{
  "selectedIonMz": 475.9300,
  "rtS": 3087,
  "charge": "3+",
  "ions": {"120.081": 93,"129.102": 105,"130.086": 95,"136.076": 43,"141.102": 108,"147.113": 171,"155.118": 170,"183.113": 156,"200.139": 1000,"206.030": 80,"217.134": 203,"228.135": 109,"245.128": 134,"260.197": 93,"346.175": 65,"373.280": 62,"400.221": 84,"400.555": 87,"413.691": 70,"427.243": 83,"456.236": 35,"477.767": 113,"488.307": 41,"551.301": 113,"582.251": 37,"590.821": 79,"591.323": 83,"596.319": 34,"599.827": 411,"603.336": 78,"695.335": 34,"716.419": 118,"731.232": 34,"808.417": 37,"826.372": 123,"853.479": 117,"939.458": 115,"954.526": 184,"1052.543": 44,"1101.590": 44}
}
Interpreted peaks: y1 +K = 147.113; y2 +L = 260.197; y3 +I = 373.280; y4 +N(deam) = 488.307; y5 +D = 603.336; y6 +L = 716.419; y7 +H = 853.479; y7^2 = 427.243; y8 +T = 954.526; y8^2 = 477.767; y9 +F = 1101.590; y9^2 = 551.301; y10^2 +P = 599.827; y10^3 = 400.221; b2 +NI = 228.135; y1-H2O = 129.102; y1-NH3 = 130.086; y10-H2O^2 = 590.821; a2 = 200.139; int PF-CO = 217.134; int PF = 245.128; int PFT = 346.175; int PFTHL = 596.319; immonium F = 120.081; y10^3 M+1 = 400.555; y10-H2O^2 M+1 = 591.323
Sequence: NIPFTHLDN(deam)ILK, 99%
PTMs: deamidation on N9 | Formula: C66H104N16O19 | Mass error: +1.3 ppm | Intensity explained: 78% | Protein's organism: Homo sapiens | Observed mass: 1424.768 Da | Order not fixed by the main ion series: N1-I2

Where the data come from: Species sampled: Homo sapiens. Peptides were generated by digestion with trypsin. The experiment used HCD for fragmentation.